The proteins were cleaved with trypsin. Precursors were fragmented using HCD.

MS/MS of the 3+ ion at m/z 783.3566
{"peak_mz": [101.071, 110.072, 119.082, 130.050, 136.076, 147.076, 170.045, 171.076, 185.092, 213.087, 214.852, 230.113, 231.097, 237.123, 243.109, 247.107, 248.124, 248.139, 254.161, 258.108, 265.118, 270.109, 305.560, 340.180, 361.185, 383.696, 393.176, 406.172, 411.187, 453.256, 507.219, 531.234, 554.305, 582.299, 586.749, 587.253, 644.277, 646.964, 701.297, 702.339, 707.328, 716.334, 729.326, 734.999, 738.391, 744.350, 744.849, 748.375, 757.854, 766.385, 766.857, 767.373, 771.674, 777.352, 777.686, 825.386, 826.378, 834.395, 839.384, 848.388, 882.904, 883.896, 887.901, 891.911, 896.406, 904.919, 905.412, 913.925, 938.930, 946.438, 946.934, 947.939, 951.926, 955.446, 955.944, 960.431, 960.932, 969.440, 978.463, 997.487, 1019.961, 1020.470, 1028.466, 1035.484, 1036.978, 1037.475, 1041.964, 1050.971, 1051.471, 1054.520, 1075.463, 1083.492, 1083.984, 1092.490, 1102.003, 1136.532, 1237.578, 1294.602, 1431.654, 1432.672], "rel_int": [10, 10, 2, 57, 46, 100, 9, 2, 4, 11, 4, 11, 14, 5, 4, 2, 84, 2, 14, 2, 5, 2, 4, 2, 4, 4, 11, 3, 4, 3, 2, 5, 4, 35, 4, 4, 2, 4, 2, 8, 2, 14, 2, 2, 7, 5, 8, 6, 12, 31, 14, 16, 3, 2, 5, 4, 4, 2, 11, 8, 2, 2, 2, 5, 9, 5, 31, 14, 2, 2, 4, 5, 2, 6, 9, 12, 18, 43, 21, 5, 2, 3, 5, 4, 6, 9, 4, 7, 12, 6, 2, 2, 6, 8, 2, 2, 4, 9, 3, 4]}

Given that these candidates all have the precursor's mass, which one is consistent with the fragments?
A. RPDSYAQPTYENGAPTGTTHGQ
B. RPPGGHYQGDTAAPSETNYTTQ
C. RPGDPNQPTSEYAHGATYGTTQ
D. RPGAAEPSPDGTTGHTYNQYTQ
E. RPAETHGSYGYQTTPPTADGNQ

D fits best. The number of matched b and y ions is 3 for A, 5 for B, 5 for C, 21 for D and 2 for E.

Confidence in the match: very high
Peak identities: Imm-Q (101.071), Imm-H (110.072), y1-NH3 (130.050), Imm-Y (136.076), y1 (147.076), PS internal (185.092), PD internal (213.087), y2-H2O (230.113), y2-NH3 (231.097), TY-CO internal (237.123), NQ internal (243.109), TY-H2O internal (247.107), y2 (248.124), b2 (254.161), TY internal (265.118), PDG internal (270.109), b7^2 (340.180), b8^2 (383.696), y3-H2O (393.176), YNQ internal (406.172), y3 (411.187), b5 (453.256), TYNQ internal (507.219), a6 (554.305), b6 (582.299), b15-H2O^2 (707.328), b15^2 (716.334), a8 (738.391), b8-H2O (748.375), b16-H2O^2 (757.854), b8 (766.385), b16^2 (766.857), p-H2O^3 (777.352), p-NH3^3 (777.686), b17-H2O^2 (839.384), b17^2 (848.388), b18-H2O^2 (896.406), b18^2 (905.412), b19-H2O^2 (960.431), b19-NH3^2 (960.932), b19^2 (969.440), b10 (978.463), b11 (1035.484), b20-H2O^2 (1041.964), b20^2 (1050.971), b20^2 isotope (1051.471), b21-H2O^2 (1092.490), b12 (1136.532), b13 (1237.578), b14 (1294.602), b15 (1431.654)